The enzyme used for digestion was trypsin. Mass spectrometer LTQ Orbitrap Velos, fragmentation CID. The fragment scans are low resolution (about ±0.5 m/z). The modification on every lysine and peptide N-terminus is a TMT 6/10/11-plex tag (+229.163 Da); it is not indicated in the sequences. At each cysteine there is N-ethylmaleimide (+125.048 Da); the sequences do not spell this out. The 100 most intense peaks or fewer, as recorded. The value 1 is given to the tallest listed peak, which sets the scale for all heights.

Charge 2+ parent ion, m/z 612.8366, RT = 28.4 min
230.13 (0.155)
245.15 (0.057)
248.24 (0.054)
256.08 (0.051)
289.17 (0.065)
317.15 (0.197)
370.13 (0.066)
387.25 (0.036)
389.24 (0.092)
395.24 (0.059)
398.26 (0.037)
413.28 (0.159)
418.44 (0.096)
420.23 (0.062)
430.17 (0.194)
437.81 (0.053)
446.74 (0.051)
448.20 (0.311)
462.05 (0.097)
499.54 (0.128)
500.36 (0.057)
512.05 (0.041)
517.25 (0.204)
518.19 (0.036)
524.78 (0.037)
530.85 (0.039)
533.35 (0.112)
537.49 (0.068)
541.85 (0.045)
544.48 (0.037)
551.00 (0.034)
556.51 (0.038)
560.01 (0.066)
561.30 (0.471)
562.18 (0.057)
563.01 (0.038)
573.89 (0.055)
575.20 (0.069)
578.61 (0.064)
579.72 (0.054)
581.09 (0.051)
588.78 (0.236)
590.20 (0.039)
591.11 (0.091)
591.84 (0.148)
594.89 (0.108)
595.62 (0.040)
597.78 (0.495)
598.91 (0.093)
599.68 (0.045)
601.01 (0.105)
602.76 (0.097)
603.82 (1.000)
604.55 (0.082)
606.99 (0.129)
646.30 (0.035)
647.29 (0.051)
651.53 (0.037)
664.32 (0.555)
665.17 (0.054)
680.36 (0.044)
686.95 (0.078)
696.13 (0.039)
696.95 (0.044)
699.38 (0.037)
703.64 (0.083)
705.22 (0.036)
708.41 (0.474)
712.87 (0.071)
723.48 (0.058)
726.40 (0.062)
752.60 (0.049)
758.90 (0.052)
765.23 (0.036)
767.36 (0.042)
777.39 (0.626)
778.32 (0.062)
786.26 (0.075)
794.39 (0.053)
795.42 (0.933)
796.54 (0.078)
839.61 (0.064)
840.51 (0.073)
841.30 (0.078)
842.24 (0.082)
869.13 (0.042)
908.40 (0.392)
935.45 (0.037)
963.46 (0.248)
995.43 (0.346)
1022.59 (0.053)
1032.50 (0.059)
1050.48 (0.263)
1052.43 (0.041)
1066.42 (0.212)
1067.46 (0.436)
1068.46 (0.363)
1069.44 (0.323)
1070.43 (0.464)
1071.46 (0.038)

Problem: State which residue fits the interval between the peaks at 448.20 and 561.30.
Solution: The gap comes to 113.10. The residue that fits is leucine or isoleucine (L/I), residue mass 113.08.

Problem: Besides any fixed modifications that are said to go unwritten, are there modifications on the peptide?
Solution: No modifications to list.

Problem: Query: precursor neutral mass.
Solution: 1223.659 Da, found by subtracting 1.00728 from the m/z and multiplying the difference by 2.

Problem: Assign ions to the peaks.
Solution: 517.25 y5+ | 664.32 y6+ +F | 777.39 y7+ +I | 389.24 y7++ | 908.40 y8+ +M | 317.15 b1+ +S | 448.20 b2+ +M | 561.30 b3+ +I | 708.41 b4+ +F | 795.42 b5+ +S | 963.46 b7+ +PA | 1050.48 b8+ +S | 413.28 y4-NH3+ | 646.30 y6-H2O+ | 647.29 y6-NH3+ | 1032.50 b8-H2O+ | 289.17 a1+ | 420.23 a2+ | 533.35 a3+ | 680.36 a4+ | 767.36 a5+ | 935.45 a7+ | 430.17 y4+ or b2-H2O+ | 603.82 prec-H2O++ | 518.19 y5+ iso1 | 562.18 b3+ iso1 | 665.17 y6+ iso1 | 778.32 y7+ iso1 | 796.54 b5+ iso1

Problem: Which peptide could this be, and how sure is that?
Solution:
* SMIFSPASR 99%

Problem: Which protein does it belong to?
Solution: Stromal interaction molecule 2 (Stim2, P83093), residues 661 to 669.